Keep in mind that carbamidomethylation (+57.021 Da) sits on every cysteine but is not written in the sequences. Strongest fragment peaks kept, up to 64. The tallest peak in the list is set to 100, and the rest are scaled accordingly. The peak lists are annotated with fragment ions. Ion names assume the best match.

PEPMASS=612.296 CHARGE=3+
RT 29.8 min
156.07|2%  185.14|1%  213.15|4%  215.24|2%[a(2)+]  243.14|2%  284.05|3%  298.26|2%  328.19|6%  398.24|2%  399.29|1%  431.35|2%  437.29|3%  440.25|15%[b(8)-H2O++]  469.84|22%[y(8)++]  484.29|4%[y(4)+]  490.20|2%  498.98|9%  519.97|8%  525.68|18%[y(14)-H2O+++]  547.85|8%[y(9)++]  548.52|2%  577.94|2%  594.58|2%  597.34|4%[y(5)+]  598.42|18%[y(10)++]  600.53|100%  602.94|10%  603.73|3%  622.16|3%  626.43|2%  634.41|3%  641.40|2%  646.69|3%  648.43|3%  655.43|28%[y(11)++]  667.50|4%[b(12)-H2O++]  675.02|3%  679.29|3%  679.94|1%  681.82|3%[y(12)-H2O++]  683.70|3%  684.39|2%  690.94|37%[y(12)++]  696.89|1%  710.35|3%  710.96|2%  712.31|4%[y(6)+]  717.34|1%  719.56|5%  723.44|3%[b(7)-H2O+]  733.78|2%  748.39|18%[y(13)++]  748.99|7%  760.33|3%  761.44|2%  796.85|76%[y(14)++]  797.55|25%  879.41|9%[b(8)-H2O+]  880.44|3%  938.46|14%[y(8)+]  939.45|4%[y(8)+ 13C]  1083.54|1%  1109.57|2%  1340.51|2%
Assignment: ELPDANTRPEDLWAAH
Probability correct: 99%
Intensity explained: 54% | Bonds covered: 10 of 15 | Precursor neutral mass: 1833.866 Da | Specificity: one end was not made by the enzyme | Residues whose order the peaks leave open: E1-L2, P9-E10, W13-H16

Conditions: The specimen is from Arabidopsis thaliana. Recombinant protein incubated with ATP, separated by SDS-PAGE, in-gel tryptic digestion, LC-MS/MS on an LTQ Orbitrap. The sample: material: recombinant phototropin2 protein. For digestion, trypsin was used. Peptides were fragmented with CID and the spectra were recorded on LTQ Orbitrap. Low-resolution MS/MS; allow 0.5 m/z on fragment masses.